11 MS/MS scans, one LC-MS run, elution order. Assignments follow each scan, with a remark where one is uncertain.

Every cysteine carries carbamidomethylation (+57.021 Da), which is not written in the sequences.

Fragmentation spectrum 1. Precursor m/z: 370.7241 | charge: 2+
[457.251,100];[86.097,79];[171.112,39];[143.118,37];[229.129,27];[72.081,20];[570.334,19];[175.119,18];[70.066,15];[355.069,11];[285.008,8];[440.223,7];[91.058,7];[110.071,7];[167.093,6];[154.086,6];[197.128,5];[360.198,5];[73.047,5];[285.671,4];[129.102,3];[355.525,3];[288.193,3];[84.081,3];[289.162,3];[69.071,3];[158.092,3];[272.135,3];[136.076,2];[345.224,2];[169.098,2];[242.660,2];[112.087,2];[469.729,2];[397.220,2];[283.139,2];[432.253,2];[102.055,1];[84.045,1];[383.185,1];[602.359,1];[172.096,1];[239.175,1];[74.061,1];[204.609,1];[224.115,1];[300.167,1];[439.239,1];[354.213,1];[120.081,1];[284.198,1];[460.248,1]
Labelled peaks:
457.251	y4
86.097	imm. L/I
171.112	b2
143.118	a2
229.129	y4^2
72.081	imm. V
570.334	y5
175.119	y1
70.066	imm. P
440.223	y4-NH3
360.198	y3
285.671	y5^2
289.162	y2
158.092	y1-NH3
272.135	y2-NH3
169.098	internal-PA
112.087	imm. R-NH3
283.139	internal-PAN
439.239	y4-H2O
284.198	b3
Interpretation: AVIPANR
Confidence in the match: secure
Modifications: none

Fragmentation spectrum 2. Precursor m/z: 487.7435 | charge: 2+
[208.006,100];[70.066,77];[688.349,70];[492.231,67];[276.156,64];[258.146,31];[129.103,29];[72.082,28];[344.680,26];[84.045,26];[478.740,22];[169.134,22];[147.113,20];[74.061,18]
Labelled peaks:
70.066	imm. P
688.349	y6
492.231	y4
276.156	y2
258.146	y2-H2O
129.103	y1-H2O
72.082	imm. V
344.680	y6^2
84.045	imm. E-H2O
478.740	p-H2O^2
147.113	y1
74.061	imm. T
Interpretation: QGTPVTDEK
Confidence in the match: secure
Modifications: none

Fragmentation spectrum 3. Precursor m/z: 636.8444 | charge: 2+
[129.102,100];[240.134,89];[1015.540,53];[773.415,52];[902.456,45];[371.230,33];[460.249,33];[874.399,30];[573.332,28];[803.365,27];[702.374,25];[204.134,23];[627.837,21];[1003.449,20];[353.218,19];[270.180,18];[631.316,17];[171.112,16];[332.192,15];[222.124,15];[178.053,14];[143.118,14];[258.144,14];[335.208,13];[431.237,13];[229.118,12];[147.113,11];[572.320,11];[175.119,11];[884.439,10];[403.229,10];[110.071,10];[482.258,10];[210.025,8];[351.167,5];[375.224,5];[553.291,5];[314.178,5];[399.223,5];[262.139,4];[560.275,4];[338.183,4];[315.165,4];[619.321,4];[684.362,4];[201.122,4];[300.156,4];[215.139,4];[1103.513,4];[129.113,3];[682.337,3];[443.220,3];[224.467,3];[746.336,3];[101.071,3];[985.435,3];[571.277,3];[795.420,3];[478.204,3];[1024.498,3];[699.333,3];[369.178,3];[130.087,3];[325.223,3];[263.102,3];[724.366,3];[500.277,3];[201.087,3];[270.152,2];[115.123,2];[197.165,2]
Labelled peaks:
129.102	y1-H2O
240.134	b2-H2O
1015.540	y10
773.415	y8
902.456	y9
371.230	b3
460.249	y5
573.332	y6
702.374	y7
204.134	y2
627.837	p-H2O^2
353.218	b3-H2O
332.192	y3
258.144	b2
147.113	y1
572.320	y11^2
884.439	y9-H2O
403.229	y4
482.258	b4-H2O
553.291	b5-H2O
315.165	y3-NH3
684.362	y7-H2O
300.156	internal-ELG
682.337	b6-H2O
443.220	y5-NH3
101.071	imm. Q
795.420	b7-H2O
130.087	y1-NH3
201.087	internal-EA
Interpretation: EKLEAELGAQGK
Confidence in the match: secure
Modifications: none
Likely interfering peptide: GLVEAGDAEGAQR, charge 2, m/z 636.81; its peaks: b2 171.112, y1 175.119, b3 270.180, b4 399.223, y4 431.237, y5 560.275, y6 631.316, y7 746.336, y8 803.365, y9 874.399

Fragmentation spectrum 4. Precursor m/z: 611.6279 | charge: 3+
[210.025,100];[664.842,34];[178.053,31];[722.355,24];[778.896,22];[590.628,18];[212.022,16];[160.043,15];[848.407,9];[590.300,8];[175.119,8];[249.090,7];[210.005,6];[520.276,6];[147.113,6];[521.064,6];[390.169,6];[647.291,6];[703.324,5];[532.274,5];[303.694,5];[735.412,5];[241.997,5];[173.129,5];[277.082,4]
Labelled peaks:
664.842	y11^2
722.355	y12^2
778.896	y13^2
175.119	y1
249.090	a2
390.169	b3
647.291	y5
532.274	y4
277.082	b2
Interpretation: M(ox)EIDSRPVEIDEVER
Confidence in the match: probable
Modifications: oxidation on M1

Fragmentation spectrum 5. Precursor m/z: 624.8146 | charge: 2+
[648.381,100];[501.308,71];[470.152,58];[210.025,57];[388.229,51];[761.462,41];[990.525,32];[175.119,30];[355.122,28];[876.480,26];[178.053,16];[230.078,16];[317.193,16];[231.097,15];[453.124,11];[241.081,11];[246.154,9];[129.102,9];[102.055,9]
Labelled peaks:
648.381	y6
501.308	y5
470.152	b4-H2O
388.229	y4
761.462	y7
990.525	y9
175.119	y1
355.122	b3-H2O
876.480	y8
230.078	internal-ND
317.193	y3
231.097	a2
241.081	b2-H2O
246.154	y2
102.055	a1
Interpretation: EENDLFLAAAR
Confidence in the match: secure
Modifications: none

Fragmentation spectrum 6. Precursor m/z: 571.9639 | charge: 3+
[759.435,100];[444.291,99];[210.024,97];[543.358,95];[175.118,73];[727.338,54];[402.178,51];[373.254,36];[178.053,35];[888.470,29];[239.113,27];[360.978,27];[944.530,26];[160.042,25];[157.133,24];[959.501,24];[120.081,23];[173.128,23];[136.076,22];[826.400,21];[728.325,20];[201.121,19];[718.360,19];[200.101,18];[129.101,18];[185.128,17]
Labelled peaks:
759.435	y7
444.291	y4
543.358	y5
175.118	y1
727.338	b6
402.178	b3
373.254	y3
888.470	y8
239.113	b2
136.076	imm. Y
826.400	b7
Interpretation: THYPLDVESEVAVVR
Confidence in the match: secure
Modifications: none

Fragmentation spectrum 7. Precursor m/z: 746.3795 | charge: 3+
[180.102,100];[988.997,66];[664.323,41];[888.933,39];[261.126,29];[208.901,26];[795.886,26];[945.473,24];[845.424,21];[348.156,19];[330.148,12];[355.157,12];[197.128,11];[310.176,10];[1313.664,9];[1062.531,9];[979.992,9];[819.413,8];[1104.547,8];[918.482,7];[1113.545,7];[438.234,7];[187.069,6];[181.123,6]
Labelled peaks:
988.997	y17^2
664.323	y5
888.933	y15^2
261.126	b2
795.886	y13^2
945.473	y16^2
845.424	y14^2
348.156	b3
330.148	b3-H2O
355.157	internal-PEQ
197.128	b2-CH4SO
310.176	y2
1313.664	b12-H2O
1062.531	y18^2
979.992	y17-H2O^2
438.234	y3
187.069	internal-EG
Interpretation: IM(ox)SLSVLNEGRDELPEQYK
Confidence in the match: secure
Modifications: oxidation on M2

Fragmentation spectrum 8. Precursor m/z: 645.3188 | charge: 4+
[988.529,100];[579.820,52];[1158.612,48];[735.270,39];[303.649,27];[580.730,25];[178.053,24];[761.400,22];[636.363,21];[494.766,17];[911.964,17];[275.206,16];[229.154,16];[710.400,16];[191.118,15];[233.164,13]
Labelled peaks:
988.529	y9
579.820	y11^2
735.270	b6
580.730	b10^2
761.400	y6
636.363	y12^2
494.766	y9^2
275.206	y2
Interpretation: GDFDHYPEQAFLGIGGLEDLEKK
Confidence in the match: probable
Modifications: none

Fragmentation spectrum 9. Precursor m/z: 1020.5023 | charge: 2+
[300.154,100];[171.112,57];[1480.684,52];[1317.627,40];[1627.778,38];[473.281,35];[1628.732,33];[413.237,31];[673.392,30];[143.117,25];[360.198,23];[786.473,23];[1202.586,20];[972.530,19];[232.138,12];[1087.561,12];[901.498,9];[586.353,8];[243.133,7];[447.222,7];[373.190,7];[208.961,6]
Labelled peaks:
300.154	b3
171.112	b2
1480.684	y13
1317.627	y12
1627.778	y14
473.281	y4
413.237	b4
673.392	y6
143.117	a2
360.198	y3
786.473	y7
1202.586	y11
972.530	y9
232.138	y2
1087.561	y10
901.498	y8
586.353	y5
243.133	internal-EI
Interpretation: AVEIFYDDDADLSIIQGR
Confidence in the match: secure
Modifications: none

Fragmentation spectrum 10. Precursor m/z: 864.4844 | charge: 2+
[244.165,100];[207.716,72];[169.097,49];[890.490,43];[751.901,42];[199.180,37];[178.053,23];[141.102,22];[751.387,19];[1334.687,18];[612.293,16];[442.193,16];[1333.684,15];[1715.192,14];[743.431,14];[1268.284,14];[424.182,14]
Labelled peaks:
244.165	y2
169.097	internal-PA
890.490	y8
199.180	a2
141.102	internal-PA-CO
751.387	y15^2
1334.687	y13 iso1
1333.684	y13
743.431	y7
Interpretation: LIPASADAVFAVLTDPK
Confidence in the match: probable
Modifications: none

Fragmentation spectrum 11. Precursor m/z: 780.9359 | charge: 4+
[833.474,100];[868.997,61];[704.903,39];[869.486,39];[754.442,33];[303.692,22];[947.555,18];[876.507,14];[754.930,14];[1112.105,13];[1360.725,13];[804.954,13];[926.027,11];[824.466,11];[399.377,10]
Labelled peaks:
833.474	y16^2
868.997	y17^2
704.903	y13^2
754.442	b8
1112.105	y21^2
804.954	y15^2
824.466	y16-H2O^2
Interpretation: VGQSVVAIGSPFELAGTVTSGIVSSLHRPVR
Confidence in the match: uncertain

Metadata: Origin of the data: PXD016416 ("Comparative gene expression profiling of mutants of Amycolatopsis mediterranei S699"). The sample derives from Amycolatopsis mediterranei S699. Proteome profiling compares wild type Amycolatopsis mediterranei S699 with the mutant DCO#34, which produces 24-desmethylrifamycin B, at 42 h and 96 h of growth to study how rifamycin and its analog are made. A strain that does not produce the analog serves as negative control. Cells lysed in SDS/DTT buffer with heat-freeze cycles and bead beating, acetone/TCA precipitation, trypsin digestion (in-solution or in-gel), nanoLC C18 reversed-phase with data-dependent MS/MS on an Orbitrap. Sample details: material: cells. The protease here was trypsin. The instrument used was Q Exactive.